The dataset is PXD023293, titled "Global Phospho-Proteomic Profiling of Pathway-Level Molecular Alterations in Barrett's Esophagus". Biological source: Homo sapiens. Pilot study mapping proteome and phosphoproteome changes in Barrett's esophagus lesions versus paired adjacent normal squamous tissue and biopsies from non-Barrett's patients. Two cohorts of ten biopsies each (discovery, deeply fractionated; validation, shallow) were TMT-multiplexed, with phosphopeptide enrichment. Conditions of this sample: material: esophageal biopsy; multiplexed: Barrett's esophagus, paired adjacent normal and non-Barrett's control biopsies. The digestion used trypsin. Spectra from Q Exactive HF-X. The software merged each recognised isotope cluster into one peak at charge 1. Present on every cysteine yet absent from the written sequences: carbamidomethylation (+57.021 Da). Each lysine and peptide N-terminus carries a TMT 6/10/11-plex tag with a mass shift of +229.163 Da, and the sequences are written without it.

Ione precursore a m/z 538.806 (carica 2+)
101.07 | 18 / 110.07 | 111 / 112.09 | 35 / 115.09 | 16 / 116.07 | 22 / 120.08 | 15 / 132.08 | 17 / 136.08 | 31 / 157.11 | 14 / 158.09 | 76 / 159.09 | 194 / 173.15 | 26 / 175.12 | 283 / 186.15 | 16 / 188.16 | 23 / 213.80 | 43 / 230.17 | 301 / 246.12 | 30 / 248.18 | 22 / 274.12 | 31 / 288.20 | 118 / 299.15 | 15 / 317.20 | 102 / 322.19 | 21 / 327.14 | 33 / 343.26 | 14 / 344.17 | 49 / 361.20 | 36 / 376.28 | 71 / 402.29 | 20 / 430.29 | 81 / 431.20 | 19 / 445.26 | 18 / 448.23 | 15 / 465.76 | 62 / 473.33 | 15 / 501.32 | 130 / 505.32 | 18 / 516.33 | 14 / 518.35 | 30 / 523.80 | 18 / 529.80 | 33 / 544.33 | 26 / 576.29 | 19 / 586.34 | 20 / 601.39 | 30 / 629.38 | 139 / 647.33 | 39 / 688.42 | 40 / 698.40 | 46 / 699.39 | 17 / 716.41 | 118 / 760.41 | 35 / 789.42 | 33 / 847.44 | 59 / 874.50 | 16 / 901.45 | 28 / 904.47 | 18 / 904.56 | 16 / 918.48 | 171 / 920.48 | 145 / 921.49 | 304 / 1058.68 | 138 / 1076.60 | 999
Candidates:
- SLAQSWR (0.99)
Mods: only the fixed ones
Formula: C45[13C]4H78N13[15N]O13
Calculated monoisotopic mass: 1075.5977 Da
Share of listed intensity explained: 62%
Cleavages seen: 6 of 6
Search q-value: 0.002
Source protein: Regulatory-associated protein of mTOR (RPTOR, Q8N122)
Protein's organism: Homo sapiens
Precursor neutral mass: 1075.597 Da
Order not fixed by the main ion series: none
Marked peaks: imm Q = 101.07; imm R-NH3 = 112.09; y1-H2O = 157.11; y1-NH3 = 158.09; imm W = 159.09; y1 = 175.12; tag ion = 230.17; b1 = 317.20; y2-NH3 = 344.17; y2 = 361.20; a2 = 402.29; b2 = 430.29; y3-NH3 = 431.20; y3 = 448.23; a3 = 473.33; b3 = 501.32; parent-H2O++ = 529.80; y4 = 576.29; a4 = 601.39; b4 = 629.38; y5 = 647.33; a5 = 688.42; b5-H2O = 698.40; b5-NH3 = 699.39; b5 = 716.41; y6 = 760.41; parent = 1076.60